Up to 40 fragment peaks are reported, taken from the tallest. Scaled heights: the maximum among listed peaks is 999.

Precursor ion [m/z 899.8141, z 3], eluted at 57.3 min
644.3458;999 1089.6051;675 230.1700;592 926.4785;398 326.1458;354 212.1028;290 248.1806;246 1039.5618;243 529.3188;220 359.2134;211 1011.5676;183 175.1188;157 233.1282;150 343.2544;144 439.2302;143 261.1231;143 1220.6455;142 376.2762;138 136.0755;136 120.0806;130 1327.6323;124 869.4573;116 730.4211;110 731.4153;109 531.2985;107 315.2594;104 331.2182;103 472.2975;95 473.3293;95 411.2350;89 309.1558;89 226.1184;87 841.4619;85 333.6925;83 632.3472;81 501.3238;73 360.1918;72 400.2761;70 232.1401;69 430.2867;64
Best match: [+229.1629]-IGEDPQGIPNNLMPYVSQVAIGR
Match probability: 99%
PTMs: a TMT 6/10/11-plex tag on the N-terminus
Elemental formula: C116[13C]4H194N31[15N]O36S
Calculated mass: 2696.4159 Da
Order taken from the database: P5-Q6, P9-L12, P14-V16, S17-I21
What each peak is: [(175.1188, "y1"), (232.1401, "y2"), (730.4211, "y7"), (1089.6051, "y10"), (1220.6455, "y11"), (343.2544, "b1"), (400.2761, "b2"), (529.3188, "b3"), (644.3458, "b4"), (869.4573, "b6"), (926.4785, "b7"), (1039.5618, "b8"), (315.2594, "a1"), (501.3238, "a3"), (841.4619, "a6"), (1011.5676, "a8"), (212.1028, "int(PN)"), (226.1184, "int(PQ)"), (233.1282, "int(PY-28)"), (261.1231, "int(PY)"), (326.1458, "int(PNN)"), (360.1918, "int(PYV)"), (439.2302, "int(IPNN)"), (136.0755, "Imm-Y"), (230.1700, "tag ion")]

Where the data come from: Organism of origin: Rattus norvegicus. Conditions of this sample: material: whole brain. Digestion was done with trypsin. The spectra come from Orbitrap Fusion, and fragmentation was by HCD.